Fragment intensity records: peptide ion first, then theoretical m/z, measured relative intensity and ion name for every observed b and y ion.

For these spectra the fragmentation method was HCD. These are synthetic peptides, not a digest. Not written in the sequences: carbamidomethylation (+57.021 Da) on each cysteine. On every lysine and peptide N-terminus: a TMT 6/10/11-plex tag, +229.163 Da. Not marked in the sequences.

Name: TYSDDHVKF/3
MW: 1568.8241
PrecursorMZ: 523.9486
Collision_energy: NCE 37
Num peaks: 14
166.09 20 y1
331.22 50 b1
380.24 40 y4^2
437.75 20 y5^2
474.72 180 b6^2
494.28 50 b2
523.34 729 y2
581.31 40 b3
622.41 310 y3
696.34 280 b4
759.47 20 y4
811.37 999 b5
948.43 70 b6
1047.49 10 b7

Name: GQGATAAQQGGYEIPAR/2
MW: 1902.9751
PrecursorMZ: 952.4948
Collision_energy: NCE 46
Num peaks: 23
175.12 999 y1
246.16 50 y2
287.19 599 b1
343.21 649 y3
415.25 440 b2
456.29 450 y4
472.27 549 b3
543.31 599 b4
585.34 70 y5
644.36 659 b5
715.39 629 b6
748.40 20 y6
786.43 440 b7
805.42 40 y7
862.44 80 y8
914.49 200 b8
990.50 30 y9
1042.55 60 b9
1099.57 50 b10
1118.56 20 y10
1156.59 50 b11
1189.60 40 y11
1361.68 20 y13

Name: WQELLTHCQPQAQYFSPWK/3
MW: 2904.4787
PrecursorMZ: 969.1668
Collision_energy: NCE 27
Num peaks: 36
330.21 30 y3^2
373.72 20 y4^2
376.28 170 y1
416.25 20 b1
544.31 20 b2
562.36 30 y2
569.32 90 b7^2
649.33 280 b8^2
659.41 619 y3
673.35 50 b3
713.36 999 b9^2
740.89 410 y10^2
746.44 440 y4
761.89 40 b10^2
786.43 70 b4
804.92 40 y11^2
825.92 420 b11^2
861.44 380 b12^2
884.94 40 y12^2
893.51 390 y5
899.52 110 b5
925.46 529 b13^2
953.47 110 y13^2
1000.57 150 b6
1003.99 40 y14^2
1007.00 350 b14^2
1056.57 280 y6
1080.53 200 b15^2
1117.07 20 y16^2
1124.05 140 b16^2
1137.63 70 b7
1184.63 160 y7
1255.67 100 y8
1297.66 40 b8
1425.71 110 b9
1480.78 200 y10

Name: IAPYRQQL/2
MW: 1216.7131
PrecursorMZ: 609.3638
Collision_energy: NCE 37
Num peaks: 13
132.10 40 y1
260.16 40 y2
343.25 639 b1
414.29 999 b2
415.76 280 b5^2
479.79 110 b6^2
511.34 50 b3
543.82 110 b7^2
544.32 260 y4
674.41 280 b4
804.44 490 y6
830.51 60 b5
875.47 669 y7

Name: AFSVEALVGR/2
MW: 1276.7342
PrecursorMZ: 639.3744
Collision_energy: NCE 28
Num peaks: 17
175.12 629 y1
232.14 220 y2
301.21 959 b1
331.21 130 y3
444.29 50 y4
448.28 400 b2
515.33 999 y5
535.31 210 b3
634.38 210 b4
644.37 240 y6
743.44 110 y7
763.42 659 b5
834.46 440 b6
947.54 310 b7
977.54 360 y9
1046.61 170 b8
1103.63 110 b9

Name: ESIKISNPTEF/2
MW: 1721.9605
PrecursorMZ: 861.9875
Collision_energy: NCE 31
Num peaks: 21
166.09 10 y1
295.13 20 y2
359.21 110 b1
396.18 20 y3
446.24 70 b2
493.23 170 y4
515.34 150 b5^2
558.86 210 b6^2
559.33 80 b3
607.27 30 y5
615.88 999 b7^2
664.40 190 b8^2
714.93 460 b9^2
779.45 849 b10^2
916.59 160 b4
1029.67 130 b5
1116.70 100 b6
1164.65 70 y8
1230.75 360 b7
1277.73 10 y9
1364.76 70 y10

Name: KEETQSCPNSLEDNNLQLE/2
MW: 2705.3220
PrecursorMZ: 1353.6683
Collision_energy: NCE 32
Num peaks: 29
148.06 230 y1
261.14 96 y2
389.20 192 y3
502.29 58 y4
587.43 461 b1
616.33 77 y5
716.47 365 b2
730.37 19 y6
766.89 442 b9^2
810.41 672 b10^2
845.51 519 b3
866.95 327 b11^2
931.47 519 b12^2
946.56 327 b4
988.99 922 b13^2
1046.01 461 b14^2
1074.62 653 b5
1087.53 38 y9
1103.03 999 b15^2
1159.57 672 b16^2
1161.65 461 b6
1223.60 384 b17^2
1280.14 77 b18^2
1321.68 884 b7
1385.65 77 y12
1532.78 192 b9
1619.81 77 b10
1732.89 77 b11
1861.94 38 b12

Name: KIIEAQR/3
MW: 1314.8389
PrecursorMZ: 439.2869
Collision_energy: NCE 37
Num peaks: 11
175.12 999 y1
294.22 170 b1^2
350.76 290 b2^2
374.21 240 y3
407.30 290 b3^2
471.82 659 b4^2
503.26 160 y4
507.34 220 b5^2
571.37 180 b6^2
616.34 140 y5
729.43 90 y6

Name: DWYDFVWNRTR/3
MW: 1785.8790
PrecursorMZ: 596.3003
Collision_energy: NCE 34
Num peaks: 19
175.12 90 y1
273.66 10 y4^2
276.17 30 y2
345.20 70 b1
366.70 50 y5^2
416.23 30 y6^2
489.77 999 y7^2
531.28 50 b2
546.31 30 y4
547.28 20 y8^2
628.81 20 y9^2
694.34 40 b3
721.85 110 y10^2
732.39 50 y5
756.37 30 b9^2
806.89 30 b10^2
809.37 420 b4
956.44 90 b5
1055.50 30 b6

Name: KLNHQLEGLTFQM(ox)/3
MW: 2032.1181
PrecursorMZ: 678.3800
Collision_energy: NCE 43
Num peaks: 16
166.05 390 y1
294.11 50 y2
294.22 30 b1^2
350.76 30 b2^2
407.78 250 b3^2
476.31 649 b4^2
540.34 999 b5^2
587.43 110 b1
596.88 250 b6^2
661.40 230 b7^2
689.91 330 b8^2
700.51 40 b2
746.46 30 b9^2
814.56 130 b3
951.61 70 b4
1079.67 20 b5